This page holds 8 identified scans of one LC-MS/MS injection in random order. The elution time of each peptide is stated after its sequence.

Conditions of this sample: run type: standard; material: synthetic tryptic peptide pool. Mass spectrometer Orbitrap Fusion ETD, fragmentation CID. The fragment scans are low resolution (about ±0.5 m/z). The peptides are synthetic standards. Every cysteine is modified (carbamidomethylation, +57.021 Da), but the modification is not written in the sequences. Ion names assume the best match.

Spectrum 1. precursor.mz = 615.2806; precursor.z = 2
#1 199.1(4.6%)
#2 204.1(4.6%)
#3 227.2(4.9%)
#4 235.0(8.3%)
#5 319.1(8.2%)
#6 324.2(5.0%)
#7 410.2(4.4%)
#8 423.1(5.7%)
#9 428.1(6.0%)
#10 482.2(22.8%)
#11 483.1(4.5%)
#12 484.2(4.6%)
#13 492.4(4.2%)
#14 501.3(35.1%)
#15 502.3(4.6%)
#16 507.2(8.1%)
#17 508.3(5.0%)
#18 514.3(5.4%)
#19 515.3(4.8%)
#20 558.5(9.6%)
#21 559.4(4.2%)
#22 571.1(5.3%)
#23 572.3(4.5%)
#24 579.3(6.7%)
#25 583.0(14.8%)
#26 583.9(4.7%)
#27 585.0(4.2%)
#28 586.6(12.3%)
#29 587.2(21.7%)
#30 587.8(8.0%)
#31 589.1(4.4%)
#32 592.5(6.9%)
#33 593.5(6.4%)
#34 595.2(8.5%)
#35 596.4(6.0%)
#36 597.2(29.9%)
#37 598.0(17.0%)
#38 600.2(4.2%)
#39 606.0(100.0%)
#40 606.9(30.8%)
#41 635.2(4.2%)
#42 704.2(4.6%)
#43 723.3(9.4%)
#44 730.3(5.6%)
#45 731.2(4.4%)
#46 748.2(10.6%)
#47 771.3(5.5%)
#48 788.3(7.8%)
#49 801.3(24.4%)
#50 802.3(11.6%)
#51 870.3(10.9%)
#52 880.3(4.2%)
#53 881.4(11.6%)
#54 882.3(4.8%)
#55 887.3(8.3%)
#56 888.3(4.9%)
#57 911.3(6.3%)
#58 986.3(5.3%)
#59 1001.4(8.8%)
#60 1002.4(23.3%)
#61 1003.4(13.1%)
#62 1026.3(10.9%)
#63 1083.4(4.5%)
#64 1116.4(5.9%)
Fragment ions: y2 +GK at 204.1, y3 +D at 319.1, y4 +Y at 482.2, y5 +I at 595.2, y6 +Q at 723.3, y7 +M(ox) at 870.3, y8 +M at 1001.4, y8++ at 501.3, y9 +D at 1116.4, y9++ at 558.5, b4 at 507.2, b5 +Q at 635.2, b6 +I at 748.2, b7 +Y at 911.3, b8 +D at 1026.3, b9 +G at 1083.4, b6-H2O at 730.3, parent-H2O++ at 606.0, y4 M+1 at 483.1
Peptide call: LDMM(ox)QIYDGK
Confidence: 0.90
Other candidates: LDM(ox)MQIYDGK (prob. 0.05)
The fragments leave the site open.
tR = 34.1 min

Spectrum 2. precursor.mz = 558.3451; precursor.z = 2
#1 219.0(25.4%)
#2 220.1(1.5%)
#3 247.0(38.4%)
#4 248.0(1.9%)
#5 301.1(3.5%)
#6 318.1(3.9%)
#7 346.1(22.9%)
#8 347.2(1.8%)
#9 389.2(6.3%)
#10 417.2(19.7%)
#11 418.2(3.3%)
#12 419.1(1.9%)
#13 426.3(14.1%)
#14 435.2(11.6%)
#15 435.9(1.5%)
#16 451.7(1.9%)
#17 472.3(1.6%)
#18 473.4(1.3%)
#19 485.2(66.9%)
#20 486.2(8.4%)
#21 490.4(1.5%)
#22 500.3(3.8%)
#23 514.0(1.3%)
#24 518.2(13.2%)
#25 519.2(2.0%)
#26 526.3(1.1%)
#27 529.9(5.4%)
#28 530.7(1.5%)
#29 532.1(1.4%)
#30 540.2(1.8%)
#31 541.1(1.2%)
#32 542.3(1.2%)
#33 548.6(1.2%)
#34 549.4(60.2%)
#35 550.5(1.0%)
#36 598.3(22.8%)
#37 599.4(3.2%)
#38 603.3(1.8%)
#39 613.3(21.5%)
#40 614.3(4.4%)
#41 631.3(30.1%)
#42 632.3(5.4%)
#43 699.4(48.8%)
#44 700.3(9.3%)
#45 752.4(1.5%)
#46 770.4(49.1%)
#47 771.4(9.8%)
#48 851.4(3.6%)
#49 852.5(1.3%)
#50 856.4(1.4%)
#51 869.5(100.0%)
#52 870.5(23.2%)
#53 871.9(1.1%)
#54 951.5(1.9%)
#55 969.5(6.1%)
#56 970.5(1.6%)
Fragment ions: y4 at 485.2, y5 +L at 598.3, y6 +T at 699.4, y7 +A at 770.4, y8 +V at 869.5, y8++ at 435.2, b2 +FV at 247.0, b3 +V at 346.1, b4 +A at 417.2, b5 +T at 518.2, b6 +L at 631.3, b9 +PQL at 969.5, y8-H2O at 851.4, y8-H2O++ at 426.3, b5-H2O at 500.3, b6-H2O at 613.3, a2 at 219.0, a3 at 318.1, a4 at 389.2, parent-H2O++ at 549.4, b4 M+1 at 418.2, y4 M+1 at 486.2, b5 M+1 at 519.2, y5 M+1 at 599.4, b6 M+1 at 632.3, y6 M+1 at 700.3, y7 M+1 at 771.4, y8 M+1 at 870.5, b9 M+1 at 970.5
Peptide call: FVVATLPQLK
Confidence: 0.99
tR = 43.1 min

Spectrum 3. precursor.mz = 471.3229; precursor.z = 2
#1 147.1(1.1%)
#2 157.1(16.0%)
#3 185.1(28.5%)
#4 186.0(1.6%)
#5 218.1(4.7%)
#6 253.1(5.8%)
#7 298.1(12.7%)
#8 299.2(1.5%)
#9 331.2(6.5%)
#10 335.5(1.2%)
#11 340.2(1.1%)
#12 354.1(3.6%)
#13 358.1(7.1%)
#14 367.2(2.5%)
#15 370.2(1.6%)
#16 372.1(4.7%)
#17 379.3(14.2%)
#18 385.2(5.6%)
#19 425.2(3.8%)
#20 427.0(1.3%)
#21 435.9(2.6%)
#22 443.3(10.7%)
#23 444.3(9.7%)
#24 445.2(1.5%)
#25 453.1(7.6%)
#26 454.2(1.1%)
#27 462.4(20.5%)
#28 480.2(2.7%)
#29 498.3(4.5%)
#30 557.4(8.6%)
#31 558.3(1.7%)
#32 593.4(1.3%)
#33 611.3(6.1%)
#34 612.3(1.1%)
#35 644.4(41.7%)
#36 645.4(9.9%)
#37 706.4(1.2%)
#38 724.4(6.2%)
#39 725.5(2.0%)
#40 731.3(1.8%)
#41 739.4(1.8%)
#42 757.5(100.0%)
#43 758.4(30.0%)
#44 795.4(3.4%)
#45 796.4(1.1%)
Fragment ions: y3 +AKL at 331.2, y4 +L at 444.3, y5 +L at 557.4, y7 +SL at 757.5, y7++ at 379.3, b2 +IA at 185.1, b4 +SL at 385.2, b5 +L at 498.3, b6 +L at 611.3, b4-H2O at 367.2, b5-H2O at 480.2, a2 at 157.1, parent-H2O++ at 462.4, y4 M+1 at 445.2, y5 M+1 at 558.3, b6 M+1 at 612.3, y7 M+1 at 758.4
Peptide call: IASLLLAKL
Confidence: 0.95
tR = 50.5 min

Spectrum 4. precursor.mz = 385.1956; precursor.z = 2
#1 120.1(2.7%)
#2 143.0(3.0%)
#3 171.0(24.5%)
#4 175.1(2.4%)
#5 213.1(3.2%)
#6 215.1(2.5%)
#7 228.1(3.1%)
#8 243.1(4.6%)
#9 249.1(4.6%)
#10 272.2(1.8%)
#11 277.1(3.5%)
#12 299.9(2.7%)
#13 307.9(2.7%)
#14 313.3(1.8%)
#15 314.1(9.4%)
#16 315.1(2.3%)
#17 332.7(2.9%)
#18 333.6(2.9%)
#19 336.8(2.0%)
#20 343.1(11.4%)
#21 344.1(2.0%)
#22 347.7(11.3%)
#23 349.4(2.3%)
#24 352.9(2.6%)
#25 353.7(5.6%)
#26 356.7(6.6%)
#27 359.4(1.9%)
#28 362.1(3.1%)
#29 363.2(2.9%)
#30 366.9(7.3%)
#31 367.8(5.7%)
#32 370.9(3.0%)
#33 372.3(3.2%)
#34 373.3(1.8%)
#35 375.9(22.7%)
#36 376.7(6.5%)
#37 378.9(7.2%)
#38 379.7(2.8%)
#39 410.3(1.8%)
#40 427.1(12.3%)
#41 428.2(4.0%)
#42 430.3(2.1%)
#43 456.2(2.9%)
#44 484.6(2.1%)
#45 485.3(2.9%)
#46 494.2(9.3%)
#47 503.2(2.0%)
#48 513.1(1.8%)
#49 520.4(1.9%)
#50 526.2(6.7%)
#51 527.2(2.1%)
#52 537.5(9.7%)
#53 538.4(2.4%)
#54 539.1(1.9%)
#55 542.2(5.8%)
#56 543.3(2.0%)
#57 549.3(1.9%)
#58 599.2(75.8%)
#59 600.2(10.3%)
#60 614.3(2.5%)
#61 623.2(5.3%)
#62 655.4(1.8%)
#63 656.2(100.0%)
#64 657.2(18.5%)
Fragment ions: y2 +HG at 213.1, y3 +T at 314.1, y4 +L at 427.1, y5 +D at 542.2, y6 +G at 599.2, y7 +G at 656.2, b2 +IG at 171.0, b3 +G at 228.1, b4 +D at 343.1, b5 +L at 456.2, b7++ +TH at 347.7, a2 at 143.0, parent-H2O++ at 375.9, y5 M+1 at 543.3, y6 M+1 at 600.2, y7 M+1 at 657.2
Peptide call: IGGDLTHG
Confidence: 0.99
tR = 18.9 min

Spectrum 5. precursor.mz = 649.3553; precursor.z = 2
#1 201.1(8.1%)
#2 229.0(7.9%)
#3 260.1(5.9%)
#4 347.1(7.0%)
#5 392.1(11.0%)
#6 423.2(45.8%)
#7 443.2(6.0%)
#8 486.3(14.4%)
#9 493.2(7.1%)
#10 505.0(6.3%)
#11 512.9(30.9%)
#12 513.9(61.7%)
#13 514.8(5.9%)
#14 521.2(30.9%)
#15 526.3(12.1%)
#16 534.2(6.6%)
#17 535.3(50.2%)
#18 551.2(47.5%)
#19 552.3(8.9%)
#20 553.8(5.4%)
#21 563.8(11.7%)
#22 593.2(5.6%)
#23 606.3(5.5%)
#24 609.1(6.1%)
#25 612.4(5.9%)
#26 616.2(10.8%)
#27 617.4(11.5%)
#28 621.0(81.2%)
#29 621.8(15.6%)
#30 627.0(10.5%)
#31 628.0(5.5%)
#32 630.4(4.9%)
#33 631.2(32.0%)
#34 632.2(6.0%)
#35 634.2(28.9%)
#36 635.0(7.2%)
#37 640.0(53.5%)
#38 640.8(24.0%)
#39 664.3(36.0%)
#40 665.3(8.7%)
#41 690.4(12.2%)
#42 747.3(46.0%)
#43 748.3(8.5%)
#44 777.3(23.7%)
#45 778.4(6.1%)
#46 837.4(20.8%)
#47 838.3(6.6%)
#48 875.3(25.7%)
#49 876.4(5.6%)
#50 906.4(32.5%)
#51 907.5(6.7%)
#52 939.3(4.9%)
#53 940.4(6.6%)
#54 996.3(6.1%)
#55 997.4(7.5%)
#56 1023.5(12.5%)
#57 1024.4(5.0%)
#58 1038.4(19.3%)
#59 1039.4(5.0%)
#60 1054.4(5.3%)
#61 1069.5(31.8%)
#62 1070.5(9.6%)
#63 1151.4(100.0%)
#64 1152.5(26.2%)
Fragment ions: y2 +IK at 260.1, y3 +Y at 423.2, y4 +Q at 551.2, y5 +I at 664.3, y7 +LY at 940.4, y8 +E at 1069.5, y8++ at 535.3, b2 +ID at 229.0, b5 +ELY at 634.2, b6 +I at 747.3, b7 +Q at 875.3, b8 +Y at 1038.4, b9 +I at 1151.4, y4-NH3 at 534.2, y8-H2O++ at 526.3, b5-H2O at 616.2, a2 at 201.1, a4 at 443.2, a5 at 606.3, parent-H2O++ at 640.0, y4 M+1 at 552.3, b5 M+1 at 635.0, y5 M+1 at 665.3, b6 M+1 at 748.3, b7 M+1 at 876.4, b8 M+1 at 1039.4, y8 M+1 at 1070.5, b9 M+1 at 1152.5
Peptide call: IDELYIQYIK
Confidence: 0.90
Other candidates: IDEYLIQYIK (prob. 0.10)
The peaks leave doubt about the order of one residue pair.
tR = 59.1 min

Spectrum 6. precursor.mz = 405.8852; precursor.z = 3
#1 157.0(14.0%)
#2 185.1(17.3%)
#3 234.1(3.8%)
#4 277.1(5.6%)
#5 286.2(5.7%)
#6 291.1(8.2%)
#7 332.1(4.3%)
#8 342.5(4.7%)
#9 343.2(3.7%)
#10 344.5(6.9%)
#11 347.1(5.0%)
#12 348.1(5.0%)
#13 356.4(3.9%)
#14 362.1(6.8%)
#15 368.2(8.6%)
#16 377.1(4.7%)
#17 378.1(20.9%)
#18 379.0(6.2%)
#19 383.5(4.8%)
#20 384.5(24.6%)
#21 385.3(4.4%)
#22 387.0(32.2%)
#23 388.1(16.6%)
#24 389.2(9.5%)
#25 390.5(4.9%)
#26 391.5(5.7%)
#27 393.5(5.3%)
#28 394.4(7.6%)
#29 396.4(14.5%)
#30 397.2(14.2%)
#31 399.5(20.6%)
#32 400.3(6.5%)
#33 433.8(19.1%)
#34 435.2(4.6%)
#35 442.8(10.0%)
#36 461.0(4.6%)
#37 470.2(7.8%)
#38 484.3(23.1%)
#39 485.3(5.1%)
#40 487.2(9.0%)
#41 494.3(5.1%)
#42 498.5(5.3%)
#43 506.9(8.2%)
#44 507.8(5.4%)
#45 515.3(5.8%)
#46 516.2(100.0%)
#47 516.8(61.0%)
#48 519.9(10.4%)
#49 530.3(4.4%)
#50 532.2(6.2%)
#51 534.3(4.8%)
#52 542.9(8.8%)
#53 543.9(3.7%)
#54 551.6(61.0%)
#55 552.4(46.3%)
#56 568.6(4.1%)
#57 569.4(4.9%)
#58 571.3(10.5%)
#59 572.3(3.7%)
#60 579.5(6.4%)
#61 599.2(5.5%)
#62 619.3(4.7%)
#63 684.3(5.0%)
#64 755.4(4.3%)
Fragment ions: y2 +SK at 234.1, y3 +L at 347.1, y4 +H at 484.3, y5 +S at 571.3, y5++ at 286.2, y6 +L at 684.3, y7 +A at 755.4, y7++ at 378.1, y8++ +E at 442.8, y9++ +M(ox) at 516.2, y10++ +A at 551.6, y10+++ at 368.2, b2 +LA at 185.1, b3 +M(ox) at 332.1, b4 +E at 461.0, b5 +A at 532.2, b8++ +LSH at 435.2, y8-H2O++ at 433.8, y10-H2O++ at 542.9, a2 at 157.0, y4 M+1 at 485.3, y5 M+1 at 572.3
Peptide call: LAM(ox)EALSHLSK
Confidence: 0.99
tR = 32.8 min

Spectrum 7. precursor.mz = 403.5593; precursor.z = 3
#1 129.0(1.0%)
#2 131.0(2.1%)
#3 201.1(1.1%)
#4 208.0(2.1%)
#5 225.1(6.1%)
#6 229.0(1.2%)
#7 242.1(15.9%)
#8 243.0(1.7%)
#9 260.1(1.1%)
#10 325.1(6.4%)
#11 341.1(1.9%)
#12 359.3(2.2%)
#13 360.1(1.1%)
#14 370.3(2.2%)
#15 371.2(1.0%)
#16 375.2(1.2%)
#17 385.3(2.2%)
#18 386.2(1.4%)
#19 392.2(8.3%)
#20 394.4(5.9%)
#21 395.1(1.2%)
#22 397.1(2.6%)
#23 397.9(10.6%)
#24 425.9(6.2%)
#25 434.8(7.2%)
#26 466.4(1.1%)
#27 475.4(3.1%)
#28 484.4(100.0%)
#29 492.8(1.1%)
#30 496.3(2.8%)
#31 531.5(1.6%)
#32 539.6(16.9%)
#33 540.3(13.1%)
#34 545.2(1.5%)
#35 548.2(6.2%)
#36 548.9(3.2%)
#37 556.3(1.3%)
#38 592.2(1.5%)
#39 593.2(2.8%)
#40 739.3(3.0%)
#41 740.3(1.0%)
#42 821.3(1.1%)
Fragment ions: y3 +VLK at 359.3, y4 +H at 496.3, y6 +NE at 739.3, y6++ at 370.3, y7++ +E at 434.8, y8++ +V at 484.4, y9++ +Q at 548.2, b2 +LQ at 242.1, b2-NH3 at 225.1, y9-H2O++ or y9-NH3++ at 539.6, parent-H2O+++ at 397.9, y6 M+1 at 740.3
Peptide call: LQVENEHVLK
Confidence: 0.99
tR = 23.1 min

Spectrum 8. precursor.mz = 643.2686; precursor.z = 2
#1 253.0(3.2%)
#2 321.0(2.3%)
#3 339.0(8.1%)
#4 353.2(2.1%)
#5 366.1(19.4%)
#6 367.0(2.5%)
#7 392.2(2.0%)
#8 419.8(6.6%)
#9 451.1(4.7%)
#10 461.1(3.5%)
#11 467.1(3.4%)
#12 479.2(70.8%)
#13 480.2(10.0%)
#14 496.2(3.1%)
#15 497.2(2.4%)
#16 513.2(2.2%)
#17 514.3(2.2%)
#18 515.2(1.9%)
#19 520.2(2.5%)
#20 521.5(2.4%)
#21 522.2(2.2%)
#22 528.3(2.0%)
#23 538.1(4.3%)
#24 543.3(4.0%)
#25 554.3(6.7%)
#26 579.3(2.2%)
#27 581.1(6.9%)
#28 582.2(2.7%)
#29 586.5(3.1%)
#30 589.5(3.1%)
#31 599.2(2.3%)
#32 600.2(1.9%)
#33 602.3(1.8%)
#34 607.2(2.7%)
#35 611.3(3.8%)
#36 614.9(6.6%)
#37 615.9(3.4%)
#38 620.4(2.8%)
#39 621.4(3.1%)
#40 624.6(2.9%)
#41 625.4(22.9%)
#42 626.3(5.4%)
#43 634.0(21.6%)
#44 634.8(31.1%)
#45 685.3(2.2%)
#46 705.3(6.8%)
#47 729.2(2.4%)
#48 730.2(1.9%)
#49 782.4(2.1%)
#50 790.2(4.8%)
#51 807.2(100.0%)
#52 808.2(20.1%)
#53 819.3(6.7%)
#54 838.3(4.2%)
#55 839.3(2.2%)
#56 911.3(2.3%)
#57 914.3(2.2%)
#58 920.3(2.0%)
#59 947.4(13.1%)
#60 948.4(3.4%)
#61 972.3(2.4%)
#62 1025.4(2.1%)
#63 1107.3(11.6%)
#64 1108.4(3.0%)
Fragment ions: y2 +CC at 339.0, y3 +Q at 467.1, y4 +N at 581.1, y6 +PE at 807.2, y7 +L at 920.3, b2 +DH at 253.0, b3 +I at 366.1, b4 +L at 479.2, b6 +PE at 705.3, b7 +N at 819.3, b8 +Q at 947.4, b9 +C at 1107.3, y2-H2O at 321.0, y6-NH3 at 790.2, b4-H2O at 461.1, a4 at 451.1, parent-H2O++ at 634.0, b3 M+1 at 367.0, b4 M+1 at 480.2, y4 M+1 at 582.2, y6 M+1 at 808.2, b8 M+1 at 948.4, b9 M+1 at 1108.4
Peptide call: DHILPENQCC
Confidence: 0.99
tR = 23.7 min